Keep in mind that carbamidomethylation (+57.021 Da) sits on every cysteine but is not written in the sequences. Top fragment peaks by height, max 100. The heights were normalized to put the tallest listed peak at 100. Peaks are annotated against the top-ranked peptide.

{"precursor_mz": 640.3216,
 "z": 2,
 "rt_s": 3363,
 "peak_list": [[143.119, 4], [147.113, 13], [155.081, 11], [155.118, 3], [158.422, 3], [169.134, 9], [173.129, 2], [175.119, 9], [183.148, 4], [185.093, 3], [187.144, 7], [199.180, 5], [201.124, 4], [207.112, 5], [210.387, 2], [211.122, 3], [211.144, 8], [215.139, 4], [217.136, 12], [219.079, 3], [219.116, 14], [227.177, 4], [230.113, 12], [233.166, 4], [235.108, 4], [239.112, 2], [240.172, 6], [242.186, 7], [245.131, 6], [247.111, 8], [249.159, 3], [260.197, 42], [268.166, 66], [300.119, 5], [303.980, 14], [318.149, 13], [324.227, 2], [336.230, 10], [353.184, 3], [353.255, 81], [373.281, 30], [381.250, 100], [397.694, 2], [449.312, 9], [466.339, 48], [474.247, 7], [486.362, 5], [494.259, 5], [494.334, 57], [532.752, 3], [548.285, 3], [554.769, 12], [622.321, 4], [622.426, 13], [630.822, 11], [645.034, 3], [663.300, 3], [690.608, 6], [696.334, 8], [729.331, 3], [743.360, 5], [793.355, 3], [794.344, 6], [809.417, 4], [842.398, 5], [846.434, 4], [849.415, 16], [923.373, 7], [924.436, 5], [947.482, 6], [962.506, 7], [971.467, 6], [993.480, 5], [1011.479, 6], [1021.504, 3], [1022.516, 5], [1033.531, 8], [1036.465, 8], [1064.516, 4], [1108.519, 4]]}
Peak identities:
147.11,y1
260.20,y2
849.42,y8
962.51,y9
1033.53,y10
247.11,b2
318.15,b3
242.19,y2-H2O
219.12,a2
Proposed sequence: M(+15.99)VAISCAGDVLK (very likely)
Modified residues: oxidation on M1
Molecular formula: C53H94N14O18S2
Theoretical neutral mass: 1278.6312 Da
Precursor error: -2.0 ppm
Bonds covered: 5 of 11
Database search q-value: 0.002
Taxon: Bos taurus
Precursor neutral mass: 1278.629 Da
Stretches of unproven order: M1-V2, S5-V10

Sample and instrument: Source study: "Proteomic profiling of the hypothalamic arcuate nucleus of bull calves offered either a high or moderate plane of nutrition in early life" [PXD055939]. The sample was sourced from Bos taurus. Digestion protease: trypsin. Which instrument and fragmentation? Q Exactive HF and HCD.